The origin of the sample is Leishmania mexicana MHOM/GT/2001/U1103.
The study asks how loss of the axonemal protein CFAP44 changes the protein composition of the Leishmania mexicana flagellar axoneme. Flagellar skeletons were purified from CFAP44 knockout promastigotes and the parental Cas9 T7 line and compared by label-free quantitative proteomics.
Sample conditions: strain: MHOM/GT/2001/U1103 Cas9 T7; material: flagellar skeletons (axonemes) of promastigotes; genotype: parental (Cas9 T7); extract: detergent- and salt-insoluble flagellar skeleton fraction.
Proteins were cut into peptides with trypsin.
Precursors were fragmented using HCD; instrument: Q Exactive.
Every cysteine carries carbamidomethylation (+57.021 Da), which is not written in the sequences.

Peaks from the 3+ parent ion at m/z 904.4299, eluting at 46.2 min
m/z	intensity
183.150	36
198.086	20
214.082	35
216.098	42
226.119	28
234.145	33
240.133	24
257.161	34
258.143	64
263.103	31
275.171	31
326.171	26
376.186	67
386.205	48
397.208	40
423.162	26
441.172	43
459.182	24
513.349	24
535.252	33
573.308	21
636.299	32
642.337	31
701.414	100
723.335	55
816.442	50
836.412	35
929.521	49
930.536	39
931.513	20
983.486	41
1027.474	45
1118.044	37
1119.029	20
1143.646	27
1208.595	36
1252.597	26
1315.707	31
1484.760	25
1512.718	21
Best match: GSSSGTPLDTNDRTNPQFLSTMEQK
P(correct): 90%
Elemental formula: C111H179N33O44S
Calculated monoisotopic mass: 2710.2504 Da
Mass error: +6.4 ppm
Share of listed intensity explained: 37%
Neutral mass: 2710.268 Da
Marked peaks: {"b3-H2O": 214.082, "y2-H2O": 257.161, "y2-NH3": 258.143, "y2": 275.171, "internal PLD": 326.171, "y3-H2O": 386.205, "b6-H2O": 459.182, "y4": 535.252, "y5": 636.299, "y6": 723.335, "y7": 836.412, "y8": 983.486, "y19++": 1118.044, "y10": 1208.595}